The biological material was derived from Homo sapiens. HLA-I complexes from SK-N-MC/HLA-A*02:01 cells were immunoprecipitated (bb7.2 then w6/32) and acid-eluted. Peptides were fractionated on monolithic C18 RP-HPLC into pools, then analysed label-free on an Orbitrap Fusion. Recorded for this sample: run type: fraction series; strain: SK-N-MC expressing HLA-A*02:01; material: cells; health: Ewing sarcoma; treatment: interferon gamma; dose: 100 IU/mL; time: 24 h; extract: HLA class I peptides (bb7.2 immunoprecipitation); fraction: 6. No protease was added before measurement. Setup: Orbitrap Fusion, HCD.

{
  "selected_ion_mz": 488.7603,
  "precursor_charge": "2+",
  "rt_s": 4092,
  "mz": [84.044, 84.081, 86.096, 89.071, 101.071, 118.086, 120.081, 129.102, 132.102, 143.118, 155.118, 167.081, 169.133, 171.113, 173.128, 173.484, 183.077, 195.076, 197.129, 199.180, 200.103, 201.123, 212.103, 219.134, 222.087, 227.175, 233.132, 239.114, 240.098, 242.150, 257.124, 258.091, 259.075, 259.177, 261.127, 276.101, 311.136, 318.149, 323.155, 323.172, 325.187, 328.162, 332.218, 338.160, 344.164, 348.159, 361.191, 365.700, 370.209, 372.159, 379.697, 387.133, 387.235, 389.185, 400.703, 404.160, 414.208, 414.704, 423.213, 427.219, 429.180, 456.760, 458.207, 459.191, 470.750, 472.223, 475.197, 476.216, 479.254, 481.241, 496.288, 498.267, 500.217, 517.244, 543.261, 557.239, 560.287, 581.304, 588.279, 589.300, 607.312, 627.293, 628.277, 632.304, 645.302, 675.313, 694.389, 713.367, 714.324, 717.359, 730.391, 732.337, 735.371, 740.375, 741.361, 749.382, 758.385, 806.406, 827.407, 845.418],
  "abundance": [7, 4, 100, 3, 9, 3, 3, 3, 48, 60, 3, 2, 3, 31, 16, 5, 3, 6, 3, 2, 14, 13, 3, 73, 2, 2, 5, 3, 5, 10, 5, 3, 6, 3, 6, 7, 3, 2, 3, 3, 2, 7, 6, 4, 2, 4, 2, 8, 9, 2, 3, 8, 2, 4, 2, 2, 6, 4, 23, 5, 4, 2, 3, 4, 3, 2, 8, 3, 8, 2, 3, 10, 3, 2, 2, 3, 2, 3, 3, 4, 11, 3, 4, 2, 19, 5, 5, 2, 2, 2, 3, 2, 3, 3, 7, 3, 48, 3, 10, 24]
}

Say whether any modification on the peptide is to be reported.
Reportable modification: yes; oxidation on M6.

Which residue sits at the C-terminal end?
Leucine or isoleucine, written L/I.

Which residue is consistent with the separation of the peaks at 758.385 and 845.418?
The gap comes to 87.033. The residue that fits is serine (S), residue mass 87.032.

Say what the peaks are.
86.096 = Imm-L/I, 219.134 = y(2), 143.118 = a(2), 758.385 = b(7), 132.102 = y(1), 171.113 = b(2), 845.418 = b(8), 645.302 = b(6), 200.103 = internal AQ, 201.123 = y(2)-H2O, 607.312 = y(5), 498.267 = b(5), 242.150 = b(3), 827.407 = b(8)-H2O, 101.071 = Imm-Q, 370.209 = b(4), 479.254 = y(4), 475.197 = internal AQQM[Oxidation], 328.162 = internal AQQ, 84.044 = Imm-Q-NH3, 276.101 = internal QM[Oxidation], 741.361 = b(7)-NH3, 332.218 = y(3), 261.127 = internal M[Oxidation]I, 257.124 = internal QQ, 694.389 = b(7)-CH4SO, 233.132 = internal M[Oxidation]I-CO, 628.277 = b(6)-NH3, 348.159 = internal M[Oxidation]IS, 589.300 = y(5)-H2O, 389.185 = internal QM[Oxidation]I, 740.375 = b(7)-H2O, 581.304 = b(6)-CH4SO, 730.391 = a(7), 476.216 = internal QM[Oxidation]IS, 735.371 = y(6), 806.406 = y(7), 627.293 = b(6)-H2O, 517.244 = internal QQM[Oxidation]I, 456.760 = precursor-CH4SO^2+, 404.160 = internal QQM[Oxidation], 717.359 = y(6)-H2O, 481.241 = b(5)-NH3

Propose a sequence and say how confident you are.
GLAQQM[Oxidation]ISL
Assignment confidence: confident, 99%

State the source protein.
DNA repair protein RAD51 homolog 3 (RAD51C, O43502), residues 264 to 272.

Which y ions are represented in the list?
y1, y2, y3, y4, y5, y6 and y7.